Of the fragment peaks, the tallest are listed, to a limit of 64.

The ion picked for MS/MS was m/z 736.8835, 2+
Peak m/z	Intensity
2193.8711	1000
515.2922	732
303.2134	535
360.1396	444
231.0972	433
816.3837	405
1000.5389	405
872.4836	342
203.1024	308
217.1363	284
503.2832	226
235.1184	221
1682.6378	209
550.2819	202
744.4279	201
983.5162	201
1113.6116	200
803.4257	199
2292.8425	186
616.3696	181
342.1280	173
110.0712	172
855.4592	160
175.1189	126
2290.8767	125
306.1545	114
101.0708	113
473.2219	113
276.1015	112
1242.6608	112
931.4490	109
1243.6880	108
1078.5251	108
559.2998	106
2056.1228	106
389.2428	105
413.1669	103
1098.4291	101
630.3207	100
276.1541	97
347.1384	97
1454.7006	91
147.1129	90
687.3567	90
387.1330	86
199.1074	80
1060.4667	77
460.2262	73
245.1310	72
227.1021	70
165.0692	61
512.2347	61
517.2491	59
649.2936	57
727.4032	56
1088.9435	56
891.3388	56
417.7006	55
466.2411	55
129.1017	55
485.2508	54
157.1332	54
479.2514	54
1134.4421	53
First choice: TEELQQQLNLEK 99%
Precursor mass error: +0.4 ppm | Explained intensity: 37% | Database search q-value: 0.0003 | Order taken from the database: T1-E2
Matched peaks:
147.1129  y1
276.1541  y2
389.2428  y3
503.2832  y4
616.3696  y5
744.4279  y6
872.4836  y7
1000.5389  y8
1113.6116  y9
1242.6608  y10
231.0972  b2
360.1396  b3
473.2219  b4
129.1017  y1-H2O
727.4032  y6-NH3
855.4592  y7-NH3
983.5162  y8-NH3
342.1280  b3-H2O
203.1024  a2
101.0708  Imm-Q

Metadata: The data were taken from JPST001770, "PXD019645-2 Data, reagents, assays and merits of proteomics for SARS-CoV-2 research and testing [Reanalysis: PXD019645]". The protease used was trypsin. Data acquired on Orbitrap Fusion Lumos.